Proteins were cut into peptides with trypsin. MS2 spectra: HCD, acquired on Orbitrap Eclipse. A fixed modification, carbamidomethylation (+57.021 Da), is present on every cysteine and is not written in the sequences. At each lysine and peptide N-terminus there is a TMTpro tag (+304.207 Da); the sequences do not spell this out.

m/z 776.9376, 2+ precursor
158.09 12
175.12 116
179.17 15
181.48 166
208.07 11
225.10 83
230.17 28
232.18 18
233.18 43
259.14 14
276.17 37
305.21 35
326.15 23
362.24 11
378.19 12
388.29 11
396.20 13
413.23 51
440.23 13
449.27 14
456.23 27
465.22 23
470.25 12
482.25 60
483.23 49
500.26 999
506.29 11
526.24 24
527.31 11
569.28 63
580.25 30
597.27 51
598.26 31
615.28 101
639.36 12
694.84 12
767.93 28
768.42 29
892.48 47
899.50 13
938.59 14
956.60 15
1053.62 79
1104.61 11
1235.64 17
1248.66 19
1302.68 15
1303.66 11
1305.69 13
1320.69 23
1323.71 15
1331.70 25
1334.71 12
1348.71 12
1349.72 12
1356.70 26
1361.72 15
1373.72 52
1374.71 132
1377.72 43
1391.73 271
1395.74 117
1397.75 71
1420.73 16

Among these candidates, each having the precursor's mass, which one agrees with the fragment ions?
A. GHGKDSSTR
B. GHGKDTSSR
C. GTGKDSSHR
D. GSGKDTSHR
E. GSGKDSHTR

GSGKDSHTR (E). For the b and y ions, the match counts are 4 for A, 2 for B, 2 for C, 10 for D and 13 for E.

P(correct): 0.99
Fragment ions: {"175.12": "y(1)", "276.17": "y(2)", "413.23": "y(3)", "500.26": "y(4)", "615.28": "y(5)", "1104.61": "y(7)", "362.24": "b(1)", "449.27": "b(2)", "506.29": "b(3)", "938.59": "b(4)", "1053.62": "b(5)", "527.31": "b(5)++", "639.36": "b(7)++", "158.09": "y(1)-NH3", "259.14": "y(2)-NH3", "396.20": "y(3)-NH3", "482.25": "y(4)-H2O", "483.23": "y(4)-NH3", "597.27": "y(5)-H2O", "598.26": "y(5)-NH3", "1361.72": "b(8)-NH3", "767.93": "parent-H2O++", "768.42": "parent-NH3++", "225.10": "internal SH", "326.15": "internal SHT", "305.21": "whole tag"}